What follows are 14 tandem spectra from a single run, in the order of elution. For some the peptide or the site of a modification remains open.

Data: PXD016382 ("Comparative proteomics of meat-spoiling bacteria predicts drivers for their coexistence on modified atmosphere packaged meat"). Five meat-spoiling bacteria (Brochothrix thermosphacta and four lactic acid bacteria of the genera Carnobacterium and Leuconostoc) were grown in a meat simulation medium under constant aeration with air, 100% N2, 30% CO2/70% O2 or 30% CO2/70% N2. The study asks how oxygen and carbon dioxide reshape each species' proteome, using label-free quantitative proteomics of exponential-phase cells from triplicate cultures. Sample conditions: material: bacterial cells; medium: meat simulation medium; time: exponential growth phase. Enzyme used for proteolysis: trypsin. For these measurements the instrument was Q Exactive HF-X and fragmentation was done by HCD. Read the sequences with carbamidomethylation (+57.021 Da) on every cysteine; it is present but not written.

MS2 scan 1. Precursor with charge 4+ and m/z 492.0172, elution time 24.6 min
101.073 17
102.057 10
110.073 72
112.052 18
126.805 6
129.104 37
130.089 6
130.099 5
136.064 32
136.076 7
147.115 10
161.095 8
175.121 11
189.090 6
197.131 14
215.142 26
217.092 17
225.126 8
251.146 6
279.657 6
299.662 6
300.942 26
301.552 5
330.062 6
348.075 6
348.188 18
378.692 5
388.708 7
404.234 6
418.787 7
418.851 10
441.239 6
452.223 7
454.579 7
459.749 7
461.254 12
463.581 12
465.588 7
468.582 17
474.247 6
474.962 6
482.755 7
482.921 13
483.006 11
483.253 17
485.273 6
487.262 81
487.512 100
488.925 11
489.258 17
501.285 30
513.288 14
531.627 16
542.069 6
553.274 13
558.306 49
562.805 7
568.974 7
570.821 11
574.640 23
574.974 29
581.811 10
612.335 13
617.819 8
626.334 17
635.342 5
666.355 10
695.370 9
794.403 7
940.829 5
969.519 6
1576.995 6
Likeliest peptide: ELEKRPYAPGQHGPTQR via the M+1 peak
Estimated confidence: 99%
PTMs: none | Formula: C85H134N28O26 | Explained intensity: 57% | Bond coverage: 10 of 16
Annotation: 101.073 is immonium Q, 102.057 is a1, 110.073 is immonium H, 136.076 is immonium Y, 175.121 is y1, 215.142 is a2, 225.126 is b2-18, 251.146 is y4^2, 279.657 is y5^2, 348.188 is y6^2, 404.234 is y3, 483.253 is b4-17, 485.273 is b8-18^2, 487.262 is p-18^4, 487.512 is p-17^4, 488.925 is y13^3, 489.258 is y9^2, 501.285 is y4, 531.627 is y14^3, 558.306 is y5, 574.640 is y15^3, 574.974 is y15^3+i, 612.335 is y16^3, 626.334 is b11-18^2, 635.342 is b11^2, 695.370 is y6, 969.519 is b8-18

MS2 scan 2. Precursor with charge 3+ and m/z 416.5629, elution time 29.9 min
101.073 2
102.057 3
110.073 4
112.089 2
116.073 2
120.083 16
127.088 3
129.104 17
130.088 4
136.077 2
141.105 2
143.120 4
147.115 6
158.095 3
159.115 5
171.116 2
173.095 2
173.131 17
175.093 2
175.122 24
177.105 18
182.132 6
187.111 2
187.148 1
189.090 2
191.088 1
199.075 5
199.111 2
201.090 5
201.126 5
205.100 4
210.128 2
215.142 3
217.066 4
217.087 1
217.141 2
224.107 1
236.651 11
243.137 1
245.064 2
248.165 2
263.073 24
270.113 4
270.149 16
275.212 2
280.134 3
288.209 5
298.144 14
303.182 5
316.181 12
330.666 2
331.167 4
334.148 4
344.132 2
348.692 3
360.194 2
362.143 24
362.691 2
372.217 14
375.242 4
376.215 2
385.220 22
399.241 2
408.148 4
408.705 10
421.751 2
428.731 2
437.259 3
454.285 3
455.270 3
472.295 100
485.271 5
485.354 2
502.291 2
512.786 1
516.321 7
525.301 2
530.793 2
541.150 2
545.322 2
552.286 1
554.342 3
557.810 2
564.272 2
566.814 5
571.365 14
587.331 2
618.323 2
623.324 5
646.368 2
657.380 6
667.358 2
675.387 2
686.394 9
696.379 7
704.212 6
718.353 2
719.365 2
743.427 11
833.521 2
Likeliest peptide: GFEAVPTQNRK via the M+1 peak
Estimated confidence: 85%
PTMs: none | Formula: C54H87N17O17 | Explained intensity: 18% | Bond coverage: 7 of 10
Annotation: 101.073 is immonium Q, 102.057 is immonium E, 112.089 is immonium R-17, 120.083 is immonium F, 129.104 is y1-18, 130.088 is y1-17, 147.115 is y1, 177.105 is a2, 205.100 is b2, 334.148 is b3, 372.217 is y6^2, 421.751 is y7^2, 512.786 is y9-18^2, 545.322 is y4, 646.368 is y5, 743.427 is y6

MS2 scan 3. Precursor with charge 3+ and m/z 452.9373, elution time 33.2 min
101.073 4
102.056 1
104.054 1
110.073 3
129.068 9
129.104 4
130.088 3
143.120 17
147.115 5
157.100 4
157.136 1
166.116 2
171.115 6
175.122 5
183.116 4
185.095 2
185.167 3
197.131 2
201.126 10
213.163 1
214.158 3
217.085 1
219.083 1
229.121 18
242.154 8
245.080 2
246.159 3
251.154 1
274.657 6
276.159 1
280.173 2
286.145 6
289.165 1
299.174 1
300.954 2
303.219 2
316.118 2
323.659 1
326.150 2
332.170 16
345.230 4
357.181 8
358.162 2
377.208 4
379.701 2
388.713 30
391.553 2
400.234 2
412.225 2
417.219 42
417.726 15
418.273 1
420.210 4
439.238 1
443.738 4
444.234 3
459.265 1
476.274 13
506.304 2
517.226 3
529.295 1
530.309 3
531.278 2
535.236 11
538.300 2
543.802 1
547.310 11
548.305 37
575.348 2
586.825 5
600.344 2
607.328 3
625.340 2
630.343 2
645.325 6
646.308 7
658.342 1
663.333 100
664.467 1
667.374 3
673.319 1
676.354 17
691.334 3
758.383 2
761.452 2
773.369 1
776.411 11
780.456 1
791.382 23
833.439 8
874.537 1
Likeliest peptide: RTSHISVVVTEK via the M+1 peak
Estimated confidence: 90%
PTMs: none | Formula: C58H102N18O19 | Explained intensity: 8% | Bond coverage: 9 of 11
Annotation: 102.056 is immonium E, 110.073 is immonium H, 129.104 is y1-18, 130.088 is y1-17, 147.115 is y1, 276.159 is y2, 289.165 is b5-18^2, 377.208 is y3, 476.274 is y4, 506.304 is y9^2, 575.348 is y5, 600.344 is y11^2, 761.452 is y7, 874.537 is y8

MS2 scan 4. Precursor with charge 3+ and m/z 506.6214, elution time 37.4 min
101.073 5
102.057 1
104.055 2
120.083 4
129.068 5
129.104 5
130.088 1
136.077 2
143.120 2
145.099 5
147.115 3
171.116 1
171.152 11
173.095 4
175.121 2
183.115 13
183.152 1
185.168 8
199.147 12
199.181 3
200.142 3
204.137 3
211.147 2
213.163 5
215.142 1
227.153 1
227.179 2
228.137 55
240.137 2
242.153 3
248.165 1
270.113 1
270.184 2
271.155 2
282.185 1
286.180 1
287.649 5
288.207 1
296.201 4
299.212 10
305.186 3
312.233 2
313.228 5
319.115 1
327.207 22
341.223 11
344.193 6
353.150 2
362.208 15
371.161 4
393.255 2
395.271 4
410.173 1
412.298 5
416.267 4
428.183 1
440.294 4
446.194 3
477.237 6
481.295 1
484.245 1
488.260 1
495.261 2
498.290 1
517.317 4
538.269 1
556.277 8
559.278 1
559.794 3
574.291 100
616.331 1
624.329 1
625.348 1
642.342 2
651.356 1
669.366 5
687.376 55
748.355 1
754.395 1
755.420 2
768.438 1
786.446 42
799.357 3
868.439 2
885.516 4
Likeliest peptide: TALILEKDNGDVTK via the M+1 peak
Estimated confidence: 50%
Annotation: 102.057 is immonium E, 129.104 is y1-18, 130.088 is y1-17, 145.099 is a2, 147.115 is y1, 173.095 is b2, 248.165 is y2, 286.180 is b3, 559.794 is y10^2, 616.331 is y11^2, 748.355 is y7

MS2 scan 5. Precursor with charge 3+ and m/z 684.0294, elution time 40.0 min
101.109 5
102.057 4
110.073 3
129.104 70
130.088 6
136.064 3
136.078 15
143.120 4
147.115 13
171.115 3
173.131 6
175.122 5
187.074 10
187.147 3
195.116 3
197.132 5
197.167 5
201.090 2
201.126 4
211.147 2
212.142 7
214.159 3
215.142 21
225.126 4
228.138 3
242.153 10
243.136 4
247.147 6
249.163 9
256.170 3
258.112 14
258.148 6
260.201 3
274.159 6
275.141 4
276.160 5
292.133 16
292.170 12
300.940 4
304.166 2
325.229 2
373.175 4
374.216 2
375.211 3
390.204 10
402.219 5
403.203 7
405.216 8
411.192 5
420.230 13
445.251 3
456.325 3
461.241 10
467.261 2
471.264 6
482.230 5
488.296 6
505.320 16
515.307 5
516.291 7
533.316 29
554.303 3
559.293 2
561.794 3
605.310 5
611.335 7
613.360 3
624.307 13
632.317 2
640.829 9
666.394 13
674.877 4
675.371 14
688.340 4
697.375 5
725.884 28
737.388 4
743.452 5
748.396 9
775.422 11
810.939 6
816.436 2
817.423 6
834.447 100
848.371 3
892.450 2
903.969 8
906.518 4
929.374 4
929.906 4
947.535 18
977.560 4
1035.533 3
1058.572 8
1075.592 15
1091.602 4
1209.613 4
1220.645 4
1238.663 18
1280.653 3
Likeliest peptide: EIGEAVGLASSSTVHGHLER via the M+1 peak
Estimated confidence: 99%
PTMs: none | Formula: C86H141N27O31 | Explained intensity: 18% | Bond coverage: 12 of 19
Annotation: 102.057 is a1, 110.073 is immonium H, 175.122 is y1, 215.142 is a2, 225.126 is b2-18, 243.136 is b2, 304.166 is y2, 411.192 is b4-18, 482.230 is b5-18, 561.794 is y10^2, 605.310 is y11^2, 611.335 is y5, 632.317 is y12-17^2, 640.829 is y12^2, 697.375 is y13^2, 725.884 is y14^2, 748.396 is y6, 775.422 is y15^2, 810.939 is y16^2, 903.969 is y18^2, 1209.613 is y11, 1280.653 is y12

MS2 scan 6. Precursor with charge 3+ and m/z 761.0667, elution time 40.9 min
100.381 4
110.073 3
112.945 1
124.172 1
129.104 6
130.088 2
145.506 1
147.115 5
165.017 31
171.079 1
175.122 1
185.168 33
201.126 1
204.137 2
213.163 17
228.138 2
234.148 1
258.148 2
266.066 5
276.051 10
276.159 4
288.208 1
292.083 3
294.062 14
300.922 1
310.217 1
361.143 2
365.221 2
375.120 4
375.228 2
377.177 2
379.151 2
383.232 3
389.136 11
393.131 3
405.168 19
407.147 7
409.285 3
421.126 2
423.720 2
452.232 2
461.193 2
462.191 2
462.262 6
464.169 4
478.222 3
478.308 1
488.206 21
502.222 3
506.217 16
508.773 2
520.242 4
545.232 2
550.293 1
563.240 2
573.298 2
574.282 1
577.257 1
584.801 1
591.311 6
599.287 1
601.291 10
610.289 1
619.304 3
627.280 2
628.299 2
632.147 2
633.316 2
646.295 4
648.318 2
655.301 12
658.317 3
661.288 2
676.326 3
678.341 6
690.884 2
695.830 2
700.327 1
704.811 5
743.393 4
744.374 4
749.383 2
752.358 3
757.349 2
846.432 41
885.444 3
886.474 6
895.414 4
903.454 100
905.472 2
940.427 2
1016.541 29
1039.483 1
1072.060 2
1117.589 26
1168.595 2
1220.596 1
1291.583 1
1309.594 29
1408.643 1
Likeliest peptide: HGGSLTEEEVQVKPGDTVELR via the M+1 peak
Estimated confidence: 40%
Annotation: 110.073 is immonium H, 175.122 is y1, 288.208 is y2, 452.232 is b5, 520.242 is b10^2, 886.474 is y8, 1039.483 is b10, 1072.060 is y20^2

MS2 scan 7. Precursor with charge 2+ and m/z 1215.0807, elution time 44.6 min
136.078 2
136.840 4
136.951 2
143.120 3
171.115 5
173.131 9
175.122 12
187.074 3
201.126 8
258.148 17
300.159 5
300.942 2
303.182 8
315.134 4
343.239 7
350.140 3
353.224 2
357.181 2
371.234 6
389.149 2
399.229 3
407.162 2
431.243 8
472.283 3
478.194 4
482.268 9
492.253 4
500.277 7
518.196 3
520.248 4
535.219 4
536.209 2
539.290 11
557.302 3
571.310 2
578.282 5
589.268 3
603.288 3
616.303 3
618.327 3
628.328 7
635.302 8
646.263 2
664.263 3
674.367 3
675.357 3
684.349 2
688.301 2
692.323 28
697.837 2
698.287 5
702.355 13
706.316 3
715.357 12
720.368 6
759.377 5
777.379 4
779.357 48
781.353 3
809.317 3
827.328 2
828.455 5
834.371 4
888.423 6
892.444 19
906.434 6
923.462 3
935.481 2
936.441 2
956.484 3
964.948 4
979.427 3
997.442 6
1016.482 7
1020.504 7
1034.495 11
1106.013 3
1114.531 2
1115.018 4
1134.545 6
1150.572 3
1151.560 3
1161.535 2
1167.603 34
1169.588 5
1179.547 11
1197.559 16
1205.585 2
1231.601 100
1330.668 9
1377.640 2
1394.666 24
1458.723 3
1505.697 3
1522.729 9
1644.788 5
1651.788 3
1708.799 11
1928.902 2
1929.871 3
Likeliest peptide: TVGLEGYGEQYPNQLSGGM[Oxidation]QQR via the M+1 peak
Estimated confidence: 99%
PTMs: oxidation on M19 | Formula: C102H158N30O37S | Explained intensity: 82% | Bond coverage: 19 of 21
Annotation: 136.078 is immonium Y, 143.120 is int. GL-28, 171.115 is int. GL, 173.131 is a2, 175.122 is y1, 187.074 is int. EG, 201.126 is b2, 258.148 is b3, 300.159 is int. GLE, 303.182 is y2, 315.134 is int. GEQ, 343.239 is a4, 350.140 is int. EGY, 353.224 is b4-18, 357.181 is int. GLEG, 371.234 is b4, 399.229 is int. VGLE, 407.162 is int. EGYG, 431.243 is y3, 472.283 is a5, 482.268 is b5-18, 500.277 is b5, 539.290 is b6-18, 557.302 is b6, 578.282 is y4, 616.303 is y11^2, 628.328 is y6-64, 635.302 is y5, 692.323 is y6, 697.837 is y12^2, 702.355 is b7-18, 715.357 is y7-64, 720.368 is b7, 759.377 is b8-18, 779.357 is y7, 888.423 is b9-18, 892.444 is y8, 906.434 is b9, 936.441 is y16^2, 964.948 is y17^2, 1016.482 is b10-18, 1020.504 is y9, 1034.495 is b10, 1106.013 is y20-17^2, 1114.531 is y20^2, 1134.545 is y10, 1167.603 is y11-64, 1179.547 is b11-18, 1197.559 is b11, 1205.585 is p-18^2, 1231.601 is y11, 1330.668 is y12-64, 1377.640 is y12-17, 1394.666 is y12, 1458.723 is y13-64, 1505.697 is y13-17, 1522.729 is y13, 1644.788 is y15-64, 1708.799 is y15

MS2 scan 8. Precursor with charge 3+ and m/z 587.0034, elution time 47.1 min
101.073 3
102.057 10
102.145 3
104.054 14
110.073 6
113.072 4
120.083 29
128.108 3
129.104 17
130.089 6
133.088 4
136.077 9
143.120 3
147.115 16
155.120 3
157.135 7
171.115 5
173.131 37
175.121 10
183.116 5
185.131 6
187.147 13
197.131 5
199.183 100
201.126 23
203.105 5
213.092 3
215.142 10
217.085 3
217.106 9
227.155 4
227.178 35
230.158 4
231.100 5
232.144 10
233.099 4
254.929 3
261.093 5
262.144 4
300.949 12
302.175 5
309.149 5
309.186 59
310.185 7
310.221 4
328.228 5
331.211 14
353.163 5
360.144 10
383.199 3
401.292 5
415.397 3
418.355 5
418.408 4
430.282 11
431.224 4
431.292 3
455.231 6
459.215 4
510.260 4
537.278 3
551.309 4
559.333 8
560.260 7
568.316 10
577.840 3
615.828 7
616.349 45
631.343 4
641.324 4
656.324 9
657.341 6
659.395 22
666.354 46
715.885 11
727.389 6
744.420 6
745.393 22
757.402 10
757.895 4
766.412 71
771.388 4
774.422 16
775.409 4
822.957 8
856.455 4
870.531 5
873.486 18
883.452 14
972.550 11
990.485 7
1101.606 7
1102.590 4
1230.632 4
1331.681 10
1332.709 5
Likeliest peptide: LITVTEEVVDQRLDK via the M+1 peak
Estimated confidence: 99%
PTMs: none | Formula: C76H132N20O27 | Explained intensity: 53% | Bond coverage: 11 of 14
Annotation: 101.073 is immonium Q, 102.057 is immonium E, 129.104 is y1-18, 130.089 is y1-17, 147.115 is y1, 173.131 is int. TV-28, 183.116 is int. TV-18, 187.147 is int. IT-28, 197.131 is int. IT-18, 199.183 is a2, 201.126 is int. TV, 203.105 is int. TE-28, 215.142 is int. IT, 227.178 is b2, 231.100 is int. TE, 262.144 is y2, 302.175 is int. TVT, 310.221 is b3-18, 328.228 is b3, 360.144 is int. TEE, 459.215 is int. VTEE, 551.309 is y9^2, 615.828 is y10^2, 657.341 is y11-18^2, 659.395 is y5, 666.354 is y11^2, 715.885 is y12^2, 757.402 is y13-18^2, 757.895 is y13-17^2, 766.412 is y13^2, 774.422 is y6, 822.957 is y14^2, 873.486 is y7, 1101.606 is y9

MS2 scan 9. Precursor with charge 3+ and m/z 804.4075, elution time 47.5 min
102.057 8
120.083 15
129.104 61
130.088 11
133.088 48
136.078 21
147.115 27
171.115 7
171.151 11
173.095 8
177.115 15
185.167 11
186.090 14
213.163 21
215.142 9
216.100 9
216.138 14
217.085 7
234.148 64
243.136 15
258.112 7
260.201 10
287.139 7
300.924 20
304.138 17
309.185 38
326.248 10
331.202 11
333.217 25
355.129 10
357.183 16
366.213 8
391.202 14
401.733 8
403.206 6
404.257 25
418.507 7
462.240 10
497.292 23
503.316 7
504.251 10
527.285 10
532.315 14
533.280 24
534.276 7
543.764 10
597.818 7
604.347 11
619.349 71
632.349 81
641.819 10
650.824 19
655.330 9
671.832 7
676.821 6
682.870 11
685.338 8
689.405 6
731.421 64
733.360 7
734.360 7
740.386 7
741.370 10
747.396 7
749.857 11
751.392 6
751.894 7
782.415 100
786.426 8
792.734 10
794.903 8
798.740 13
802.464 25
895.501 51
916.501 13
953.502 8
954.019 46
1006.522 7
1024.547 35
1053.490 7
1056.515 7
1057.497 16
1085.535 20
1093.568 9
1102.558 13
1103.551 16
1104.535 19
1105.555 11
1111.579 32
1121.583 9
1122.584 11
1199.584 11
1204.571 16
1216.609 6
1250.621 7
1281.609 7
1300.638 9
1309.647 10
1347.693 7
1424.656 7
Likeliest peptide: KFDAAVVANADN[Ammonia-loss]TSELYSQAVSK
Estimated confidence: 70%
Annotation: 102.057 is immonium E, 120.083 is immonium F, 129.104 is y1-18, 130.088 is y1-17, 136.078 is immonium Y, 147.115 is y1, 171.115 is int. AV, 186.090 is int. AN, 215.142 is int. EL-28, 216.100 is int. SQ, 216.138 is y2-18, 217.085 is int. SE, 234.148 is y2, 243.136 is int. EL, 258.112 is int. DAA, 287.139 is int. SQA, 333.217 is y3, 357.183 is int. DAAV, 366.213 is b7^2, 391.202 is b3, 401.733 is b8^2, 404.257 is y4, 462.240 is b4, 532.315 is y5, 533.280 is b5, 597.818 is y11-18^2, 619.349 is y6, 632.349 is b6, 641.819 is b13-18^2, 650.824 is b13^2, 655.330 is y12^2, 685.338 is b14-18^2, 731.421 is b7, 749.857 is b15-18^2, 782.415 is y7, 802.464 is b8, 895.501 is y8, 916.501 is b9, 1024.547 is y9, 1085.535 is b11-17, 1093.568 is y10-18, 1102.558 is b11, 1111.579 is y10, 1199.584 is b12, 1300.638 is b13, 1309.647 is y12

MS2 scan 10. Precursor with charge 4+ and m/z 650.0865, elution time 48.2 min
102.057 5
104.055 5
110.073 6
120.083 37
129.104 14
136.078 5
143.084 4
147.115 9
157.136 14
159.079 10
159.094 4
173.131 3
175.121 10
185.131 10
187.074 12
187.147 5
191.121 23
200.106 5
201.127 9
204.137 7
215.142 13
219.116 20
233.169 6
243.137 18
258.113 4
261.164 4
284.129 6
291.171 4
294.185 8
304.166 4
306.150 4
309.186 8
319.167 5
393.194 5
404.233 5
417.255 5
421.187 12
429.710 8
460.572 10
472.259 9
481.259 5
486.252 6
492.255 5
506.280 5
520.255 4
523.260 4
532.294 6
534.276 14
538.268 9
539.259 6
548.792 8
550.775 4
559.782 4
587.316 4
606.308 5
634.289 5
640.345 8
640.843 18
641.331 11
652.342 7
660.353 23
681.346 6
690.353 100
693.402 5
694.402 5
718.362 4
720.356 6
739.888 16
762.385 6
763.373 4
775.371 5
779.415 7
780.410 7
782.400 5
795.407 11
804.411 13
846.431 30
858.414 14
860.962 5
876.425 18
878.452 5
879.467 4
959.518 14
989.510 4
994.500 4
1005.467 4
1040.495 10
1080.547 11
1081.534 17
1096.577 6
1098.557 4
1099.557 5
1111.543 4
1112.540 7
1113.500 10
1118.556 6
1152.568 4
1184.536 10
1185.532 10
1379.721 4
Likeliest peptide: IEKDTMGTIEVPADHLWGAQTQR via the M+1 peak
Estimated confidence: 99%
PTMs: none | Formula: C112H178N32O37S | Explained intensity: 49% | Bond coverage: 15 of 22
Annotation: 102.057 is immonium E, 104.055 is immonium M, 110.073 is immonium H, 159.079 is int. GT, 159.094 is immonium W, 175.121 is y1, 187.074 is int. AD, 200.106 is int. AQ, 215.142 is a2, 243.137 is b2, 284.129 is int. PAD, 404.233 is y3, 421.187 is int. PADH, 429.710 is b8-18^2, 460.572 is y12^3, 486.252 is b9-18^2, 532.294 is y4, 534.276 is int. PADHL, 548.792 is y9^2, 550.775 is b10-18^2, 559.782 is b10^2, 587.316 is b5, 606.308 is y10^2, 660.353 is y6, 681.346 is y12-18^2, 690.353 is y12^2, 720.356 is int. PADHLW, 739.888 is y13^2, 775.371 is b7, 795.407 is y14-18^2, 804.411 is y14^2, 846.431 is y7, 858.414 is b8-18, 876.425 is b8, 959.518 is y8, 989.510 is b9, 1096.577 is y9, 1118.556 is b10

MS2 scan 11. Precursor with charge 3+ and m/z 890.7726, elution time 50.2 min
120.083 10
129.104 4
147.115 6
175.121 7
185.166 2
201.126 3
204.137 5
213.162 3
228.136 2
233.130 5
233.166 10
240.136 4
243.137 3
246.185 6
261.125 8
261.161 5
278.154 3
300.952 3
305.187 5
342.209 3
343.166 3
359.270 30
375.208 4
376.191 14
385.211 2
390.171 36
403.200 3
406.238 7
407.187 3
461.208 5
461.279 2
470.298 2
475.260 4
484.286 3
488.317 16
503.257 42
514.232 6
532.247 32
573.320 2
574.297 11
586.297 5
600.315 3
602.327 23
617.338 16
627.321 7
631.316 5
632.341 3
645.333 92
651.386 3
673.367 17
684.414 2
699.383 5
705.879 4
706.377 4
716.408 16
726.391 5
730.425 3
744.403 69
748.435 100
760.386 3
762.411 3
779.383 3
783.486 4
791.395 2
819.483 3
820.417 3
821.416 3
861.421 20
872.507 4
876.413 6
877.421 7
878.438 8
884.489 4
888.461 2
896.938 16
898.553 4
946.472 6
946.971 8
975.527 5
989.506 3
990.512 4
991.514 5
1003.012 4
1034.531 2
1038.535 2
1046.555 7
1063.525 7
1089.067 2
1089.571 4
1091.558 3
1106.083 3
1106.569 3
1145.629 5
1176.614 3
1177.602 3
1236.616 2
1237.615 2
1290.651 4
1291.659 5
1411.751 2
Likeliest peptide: ESFETALVAPSGNQGFGLSKEESER via the M+1 peak
Estimated confidence: 65%
Annotation: 120.083 is immonium F, 175.121 is y1, 861.421 is y16^2, 896.938 is y17^2, 946.472 is y18^2, 946.971 is y18^2+i, 1003.012 is y19^2, 1034.531 is y9, 1038.535 is y20^2, 1089.067 is y21^2, 1089.571 is y21^2+i

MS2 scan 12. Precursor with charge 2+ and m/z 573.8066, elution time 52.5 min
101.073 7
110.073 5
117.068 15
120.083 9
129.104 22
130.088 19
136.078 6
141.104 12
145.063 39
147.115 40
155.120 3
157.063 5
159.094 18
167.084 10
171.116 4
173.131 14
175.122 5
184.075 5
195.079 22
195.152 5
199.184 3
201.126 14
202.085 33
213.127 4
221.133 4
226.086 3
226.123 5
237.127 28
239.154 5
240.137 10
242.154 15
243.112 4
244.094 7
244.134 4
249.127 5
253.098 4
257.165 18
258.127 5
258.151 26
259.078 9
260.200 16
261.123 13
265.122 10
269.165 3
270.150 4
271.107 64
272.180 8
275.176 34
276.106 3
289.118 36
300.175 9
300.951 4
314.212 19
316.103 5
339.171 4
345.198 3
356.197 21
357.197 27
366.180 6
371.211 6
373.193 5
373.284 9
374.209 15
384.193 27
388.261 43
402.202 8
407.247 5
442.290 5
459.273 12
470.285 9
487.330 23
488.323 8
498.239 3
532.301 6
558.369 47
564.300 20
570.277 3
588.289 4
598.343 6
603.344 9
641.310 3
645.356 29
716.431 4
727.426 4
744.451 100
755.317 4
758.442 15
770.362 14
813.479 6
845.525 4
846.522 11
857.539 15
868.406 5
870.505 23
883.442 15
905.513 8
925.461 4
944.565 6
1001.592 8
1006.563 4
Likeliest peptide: QM[Oxidation]GPLDDLLK via the M+1 peak
Estimated confidence: 90%
PTMs: oxidation on M2 | Formula: C49H84N12O17S | Explained intensity: 16% | Bond coverage: 7 of 9
Annotation: 101.073 is a1, 129.104 is y1-18, 130.088 is y1-17, 147.115 is y1, 259.078 is b2-17, 260.200 is y2, 276.106 is b2, 316.103 is b3-17, 366.180 is b4-64, 373.284 is y3, 407.247 is y7^2, 564.300 is p-18^2, 603.344 is y5, 716.431 is y6, 755.317 is b7-18, 813.479 is y7, 868.406 is b8-18, 870.505 is y8

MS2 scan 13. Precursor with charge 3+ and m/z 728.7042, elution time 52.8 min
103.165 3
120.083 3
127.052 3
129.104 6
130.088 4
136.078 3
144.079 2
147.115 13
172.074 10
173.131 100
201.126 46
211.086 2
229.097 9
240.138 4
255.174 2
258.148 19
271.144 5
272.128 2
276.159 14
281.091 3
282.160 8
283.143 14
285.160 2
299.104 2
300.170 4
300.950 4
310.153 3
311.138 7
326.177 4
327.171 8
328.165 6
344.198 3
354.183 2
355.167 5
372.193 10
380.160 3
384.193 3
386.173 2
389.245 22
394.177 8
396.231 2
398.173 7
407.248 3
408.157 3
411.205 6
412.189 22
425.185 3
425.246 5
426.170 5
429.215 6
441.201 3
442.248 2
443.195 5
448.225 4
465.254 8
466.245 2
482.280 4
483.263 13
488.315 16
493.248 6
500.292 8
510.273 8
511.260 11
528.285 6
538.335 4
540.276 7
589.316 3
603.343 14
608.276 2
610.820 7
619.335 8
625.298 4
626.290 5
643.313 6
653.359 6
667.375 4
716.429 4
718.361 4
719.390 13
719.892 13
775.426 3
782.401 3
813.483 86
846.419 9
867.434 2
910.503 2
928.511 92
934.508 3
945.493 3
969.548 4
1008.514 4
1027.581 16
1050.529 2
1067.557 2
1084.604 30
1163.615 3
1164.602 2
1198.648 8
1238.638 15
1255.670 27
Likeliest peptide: DRAVFEQVTEDNYNELLK via the M+1 peak
Estimated confidence: 85%
PTMs: none | Formula: C95H147N25O34 | Explained intensity: 6% | Bond coverage: 7 of 17
Annotation: 120.083 is immonium F, 129.104 is y1-18, 130.088 is y1-17, 136.078 is immonium Y, 147.115 is y1, 442.248 is b4, 589.316 is b5, 718.361 is b6, 846.419 is b7, 945.493 is b8, 1008.514 is y8

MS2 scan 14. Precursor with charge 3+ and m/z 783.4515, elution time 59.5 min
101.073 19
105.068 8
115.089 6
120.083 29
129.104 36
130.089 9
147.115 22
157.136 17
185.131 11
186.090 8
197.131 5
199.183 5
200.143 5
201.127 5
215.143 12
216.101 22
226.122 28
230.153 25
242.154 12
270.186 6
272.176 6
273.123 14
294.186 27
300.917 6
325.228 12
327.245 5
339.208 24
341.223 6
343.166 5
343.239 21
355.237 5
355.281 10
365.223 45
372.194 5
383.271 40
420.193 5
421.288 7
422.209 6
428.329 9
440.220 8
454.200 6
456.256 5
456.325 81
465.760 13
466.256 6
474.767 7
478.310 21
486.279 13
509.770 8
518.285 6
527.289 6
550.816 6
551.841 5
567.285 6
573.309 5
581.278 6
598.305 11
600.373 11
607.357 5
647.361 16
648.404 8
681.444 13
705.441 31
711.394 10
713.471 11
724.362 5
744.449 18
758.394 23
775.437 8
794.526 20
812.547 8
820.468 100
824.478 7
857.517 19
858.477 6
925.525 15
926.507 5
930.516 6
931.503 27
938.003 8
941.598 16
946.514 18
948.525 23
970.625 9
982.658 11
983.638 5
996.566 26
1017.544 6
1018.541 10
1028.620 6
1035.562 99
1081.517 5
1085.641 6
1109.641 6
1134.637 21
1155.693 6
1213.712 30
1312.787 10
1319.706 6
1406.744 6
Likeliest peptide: TKLLPQLFSGQVSQN[Deamidated]GGLIAFK via the M+1 peak
Estimated confidence: 90%
PTMs: deamidation on N15 | Formula: C108H175N27O31 | Explained intensity: 70% | Bond coverage: 17 of 21
Annotation: 101.073 is immonium Q, 120.083 is immonium F, 129.104 is y1-18, 130.089 is y1-17, 147.115 is y1, 157.136 is int. IA-28, 185.131 is int. IA, 186.090 is int. GQ, 216.101 is int. SQ, 226.122 is int. PQ, 230.153 is b2, 242.154 is int. QL, 273.123 is int. SGQ, 294.186 is y2, 325.228 is b3-18, 339.208 is int. LPQ, 341.223 is b6^2, 343.166 is int. N[Deamidated]GGL, 343.239 is b3, 355.237 is int. GLIA, 365.223 is y3, 372.194 is int. SGQV, 420.193 is int. FSGQ, 428.329 is a4, 456.325 is b4, 466.256 is y9-17^2, 474.767 is y9^2, 478.310 is y4, 486.279 is int. PQLF, 509.770 is y10-17^2, 518.285 is y10^2, 573.309 is int. PQLFS, 607.357 is b11^2, 681.444 is b6, 705.441 is y7, 794.526 is b7, 820.468 is y8, 926.507 is b18-18^2, 931.503 is y9-17, 938.003 is y18-17^2, 941.598 is b8, 946.514 is y18^2, 948.525 is y9, 1017.544 is y10-18, 1018.541 is y10-17, 1028.620 is b9, 1035.562 is y10, 1085.641 is b10, 1134.637 is y11, 1213.712 is b11, 1312.787 is b12, 1319.706 is y13, 1406.744 is y14